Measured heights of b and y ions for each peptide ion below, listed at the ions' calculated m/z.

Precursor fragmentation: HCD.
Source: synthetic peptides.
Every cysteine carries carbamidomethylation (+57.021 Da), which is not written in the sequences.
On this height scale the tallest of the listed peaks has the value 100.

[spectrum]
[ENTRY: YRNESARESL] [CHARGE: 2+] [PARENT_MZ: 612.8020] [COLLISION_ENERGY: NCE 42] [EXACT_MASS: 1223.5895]
132.102, 31 y1
219.134, 24 y2
320.172, 23 b2
439.217, 40 b7++
503.739, 20 b8++
547.255, 24 b9++
563.257, 39 b4
575.315, 23 y5
650.289, 36 b5
662.347, 54 y6
721.326, 33 b6
791.389, 23 y7
905.432, 100 y8

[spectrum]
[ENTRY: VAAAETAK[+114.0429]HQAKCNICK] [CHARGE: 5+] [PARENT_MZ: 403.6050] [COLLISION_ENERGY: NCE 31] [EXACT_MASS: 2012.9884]
147.113, 51 y1
171.113, 59 b2
242.150, 26 b3
307.143, 100 y2
313.187, 7 b4
411.702, 7 y6++
420.228, 16 y3
447.220, 19 y7++
491.247, 18 y11+++
494.249, 10 b13+++
511.250, 23 y8++
524.929, 47 y12+++
534.270, 24 y4
579.779, 72 y9++
591.623, 27 y14+++
615.302, 13 y15+++
694.301, 45 y5
700.848, 47 y10++
736.366, 60 y11++
786.890, 83 y12++
822.396, 25 y6
851.412, 25 y13++
893.433, 36 y7
1021.492, 17 y8
1158.551, 13 y9

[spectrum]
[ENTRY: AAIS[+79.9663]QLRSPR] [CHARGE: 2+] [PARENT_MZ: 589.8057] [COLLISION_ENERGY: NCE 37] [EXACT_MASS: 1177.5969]
143.081, 38 b2
175.119, 100 y1
272.172, 58 y2
314.698, 11 y5++
359.204, 47 y3
378.727, 33 y6++
628.389, 10 y5